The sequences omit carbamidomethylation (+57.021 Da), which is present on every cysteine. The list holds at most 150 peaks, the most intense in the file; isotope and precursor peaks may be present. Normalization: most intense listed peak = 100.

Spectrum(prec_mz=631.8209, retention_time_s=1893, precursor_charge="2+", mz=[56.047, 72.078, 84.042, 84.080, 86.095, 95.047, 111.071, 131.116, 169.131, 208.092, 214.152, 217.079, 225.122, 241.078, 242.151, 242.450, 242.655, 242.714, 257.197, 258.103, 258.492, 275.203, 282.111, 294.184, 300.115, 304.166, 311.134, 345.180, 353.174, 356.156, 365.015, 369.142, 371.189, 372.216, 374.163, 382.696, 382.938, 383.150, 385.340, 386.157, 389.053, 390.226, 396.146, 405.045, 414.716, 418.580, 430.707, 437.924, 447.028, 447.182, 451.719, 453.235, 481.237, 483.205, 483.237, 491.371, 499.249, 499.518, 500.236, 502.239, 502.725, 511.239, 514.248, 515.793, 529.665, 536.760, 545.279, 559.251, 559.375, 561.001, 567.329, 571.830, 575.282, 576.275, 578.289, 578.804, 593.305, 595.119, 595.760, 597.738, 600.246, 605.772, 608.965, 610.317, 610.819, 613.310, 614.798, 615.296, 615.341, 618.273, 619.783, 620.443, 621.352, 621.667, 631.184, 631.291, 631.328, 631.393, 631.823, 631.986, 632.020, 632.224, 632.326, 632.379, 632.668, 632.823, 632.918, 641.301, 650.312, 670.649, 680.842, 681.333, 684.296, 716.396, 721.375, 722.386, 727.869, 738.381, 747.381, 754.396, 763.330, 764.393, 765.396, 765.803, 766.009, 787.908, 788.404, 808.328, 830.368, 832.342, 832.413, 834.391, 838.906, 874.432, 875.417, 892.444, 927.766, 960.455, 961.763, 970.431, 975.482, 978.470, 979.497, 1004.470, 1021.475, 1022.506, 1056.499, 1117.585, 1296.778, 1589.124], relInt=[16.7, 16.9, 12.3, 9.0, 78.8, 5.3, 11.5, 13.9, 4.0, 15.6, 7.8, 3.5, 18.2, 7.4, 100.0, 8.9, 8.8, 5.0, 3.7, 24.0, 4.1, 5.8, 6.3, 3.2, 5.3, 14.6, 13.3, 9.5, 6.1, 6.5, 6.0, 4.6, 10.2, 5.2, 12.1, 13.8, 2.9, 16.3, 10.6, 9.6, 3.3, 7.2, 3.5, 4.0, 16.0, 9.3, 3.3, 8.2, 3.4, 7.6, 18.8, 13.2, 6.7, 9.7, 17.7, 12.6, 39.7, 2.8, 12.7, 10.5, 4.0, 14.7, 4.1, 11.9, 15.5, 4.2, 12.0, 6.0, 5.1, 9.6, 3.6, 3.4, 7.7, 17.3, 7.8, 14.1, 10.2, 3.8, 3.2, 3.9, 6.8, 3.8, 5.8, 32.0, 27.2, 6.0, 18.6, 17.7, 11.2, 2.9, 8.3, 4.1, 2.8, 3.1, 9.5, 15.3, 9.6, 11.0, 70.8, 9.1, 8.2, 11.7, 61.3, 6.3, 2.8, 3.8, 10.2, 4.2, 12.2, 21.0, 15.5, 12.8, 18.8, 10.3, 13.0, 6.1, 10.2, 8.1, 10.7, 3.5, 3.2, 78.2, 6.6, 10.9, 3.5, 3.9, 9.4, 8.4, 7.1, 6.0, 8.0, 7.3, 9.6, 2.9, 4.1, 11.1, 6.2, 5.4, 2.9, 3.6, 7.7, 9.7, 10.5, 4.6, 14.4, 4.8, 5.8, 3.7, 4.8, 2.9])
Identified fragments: none
Candidates: none found

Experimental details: Sample from Morus alba. Sample details: material: suspension culture cells; extract: total protein, phenol extraction, tryptic digest. enzyme=trypsin. The spectra come from 6550 iFunnel Q-TOF LC/MS, and fragmentation was by CID.